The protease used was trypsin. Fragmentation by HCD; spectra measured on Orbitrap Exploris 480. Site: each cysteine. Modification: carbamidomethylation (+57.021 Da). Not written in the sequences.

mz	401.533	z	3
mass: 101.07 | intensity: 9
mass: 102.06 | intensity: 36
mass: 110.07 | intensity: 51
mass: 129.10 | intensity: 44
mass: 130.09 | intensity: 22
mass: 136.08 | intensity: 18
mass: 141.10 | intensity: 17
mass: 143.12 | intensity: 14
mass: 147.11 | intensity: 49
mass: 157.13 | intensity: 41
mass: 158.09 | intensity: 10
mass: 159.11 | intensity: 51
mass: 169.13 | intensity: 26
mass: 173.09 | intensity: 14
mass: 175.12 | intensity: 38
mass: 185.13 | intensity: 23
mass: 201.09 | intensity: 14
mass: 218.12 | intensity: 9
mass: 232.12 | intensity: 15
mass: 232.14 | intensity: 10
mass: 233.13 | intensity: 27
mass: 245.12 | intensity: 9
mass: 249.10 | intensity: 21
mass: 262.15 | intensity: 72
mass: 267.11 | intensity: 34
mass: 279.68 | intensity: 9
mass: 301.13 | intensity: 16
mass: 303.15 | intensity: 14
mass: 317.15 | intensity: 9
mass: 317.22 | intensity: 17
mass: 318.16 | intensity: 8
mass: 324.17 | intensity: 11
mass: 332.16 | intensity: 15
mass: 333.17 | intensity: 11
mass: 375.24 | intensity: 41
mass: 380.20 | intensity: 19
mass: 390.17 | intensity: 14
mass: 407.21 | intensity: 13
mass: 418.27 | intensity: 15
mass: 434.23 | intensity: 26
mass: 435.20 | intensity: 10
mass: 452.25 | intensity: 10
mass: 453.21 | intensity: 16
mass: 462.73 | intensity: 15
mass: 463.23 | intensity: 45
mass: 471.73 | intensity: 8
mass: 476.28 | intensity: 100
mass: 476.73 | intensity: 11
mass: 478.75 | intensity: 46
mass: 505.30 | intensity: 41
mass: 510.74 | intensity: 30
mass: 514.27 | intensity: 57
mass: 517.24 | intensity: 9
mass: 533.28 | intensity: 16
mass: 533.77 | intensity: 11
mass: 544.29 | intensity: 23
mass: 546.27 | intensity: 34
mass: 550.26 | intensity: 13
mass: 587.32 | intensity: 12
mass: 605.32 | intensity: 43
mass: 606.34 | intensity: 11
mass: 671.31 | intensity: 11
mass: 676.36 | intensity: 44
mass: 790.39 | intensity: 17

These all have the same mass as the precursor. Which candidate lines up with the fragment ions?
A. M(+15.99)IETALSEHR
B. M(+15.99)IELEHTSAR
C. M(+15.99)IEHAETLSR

C = M(+15.99)IEHAETLSR. Matches (b and y ions) = 4 for A, 4 for B and 9 for C.

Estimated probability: 99%
Annotation: 476.28 (y4); 262.15 (y2); 110.07 (Imm-H); 463.23 (b4-64); 676.36 (y6); 605.32 (y5); 375.24 (y3); 175.12 (y1); 102.06 (Imm-E); 233.13 (a2); 380.20 (internal IEH); 462.73 (y8-18^2); 390.17 (b3); 407.21 (y7^2); 587.32 (y5-18); 158.09 (y1-17); 245.12 (y2-17); 471.73 (y8^2)
Probably co-isolated: SVHEPM(+15.99)STGLK, 3+, precursor 401.20. Ions: 147.11 (y1); 317.22 (y3); 324.17 (b3); 418.27 (y4); 453.21 (b4); 505.30 (y5); 550.26 (b5)